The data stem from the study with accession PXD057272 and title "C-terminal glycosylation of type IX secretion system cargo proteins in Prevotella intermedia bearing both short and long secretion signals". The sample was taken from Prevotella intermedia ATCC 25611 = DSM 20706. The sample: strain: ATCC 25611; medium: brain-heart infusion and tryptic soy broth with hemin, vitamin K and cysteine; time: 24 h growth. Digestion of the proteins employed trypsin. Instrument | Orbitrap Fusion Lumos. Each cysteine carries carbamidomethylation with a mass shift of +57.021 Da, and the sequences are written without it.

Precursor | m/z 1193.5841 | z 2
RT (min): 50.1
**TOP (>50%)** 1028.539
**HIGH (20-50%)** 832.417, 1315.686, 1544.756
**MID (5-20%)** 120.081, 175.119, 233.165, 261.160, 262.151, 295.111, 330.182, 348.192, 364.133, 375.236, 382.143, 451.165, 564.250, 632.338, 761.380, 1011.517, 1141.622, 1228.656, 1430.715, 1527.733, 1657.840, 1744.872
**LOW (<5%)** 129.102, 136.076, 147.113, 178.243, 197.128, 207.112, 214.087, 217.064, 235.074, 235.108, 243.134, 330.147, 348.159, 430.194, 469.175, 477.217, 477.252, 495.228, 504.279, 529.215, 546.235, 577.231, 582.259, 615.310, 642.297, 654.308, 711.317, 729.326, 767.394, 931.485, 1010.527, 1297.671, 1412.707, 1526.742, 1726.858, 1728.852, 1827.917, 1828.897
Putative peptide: FISFM(+15.99)SINDSSLPVAEQELSR (prob. 0.99)
Mods: oxidation on M5; Molecular formula: C104H164N26O36S; Calculated mass: 2385.1522 Da; Mass error: +0.6 ppm; Explained intensity: 90%; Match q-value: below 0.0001; Measured neutral mass: 2385.154 Da; Residues the ladder does not order: F1-I2, F4-M5
Interpreted peaks:
175.119 → y1
262.151 → y2
375.236 → y3
504.279 → y4
632.338 → y5
761.380 → y6
832.417 → y7
931.485 → y8
1028.539 → y9
1141.622 → y10
1228.656 → y11
1315.686 → y12
1430.715 → y13
1544.756 → y14
1657.840 → y15
1744.872 → y16
261.160 → b2
348.192 → b3
642.297 → b5
729.326 → b6
615.310 → y5-NH3
1010.527 → y9-H2O
1011.517 → y9-NH3
1297.671 → y12-H2O
1412.707 → y13-H2O
1526.742 → y14-H2O
1527.733 → y14-NH3
1726.858 → y16-H2O
1827.917 → y17-CH4SO
330.182 → b3-H2O
477.252 → b4-H2O
711.317 → b6-H2O
233.165 → a2
197.128 → internal PV
207.112 → internal SF-CO
217.064 → internal M(+15.99)S-H2O
235.074 → internal M(+15.99)S
235.108 → internal SF
243.134 → internal EL
295.111 → internal FM(+15.99)
330.147 → internal M(+15.99)SI-H2O
348.159 → internal M(+15.99)SI
364.133 → internal SFM(+15.99)-H2O
382.143 → internal SFM(+15.99)
430.194 → internal SIND
469.175 → internal SFM(+15.99)S
495.228 → internal ISFM(+15.99)
654.308 → internal PVAEQE
120.081 → imm. F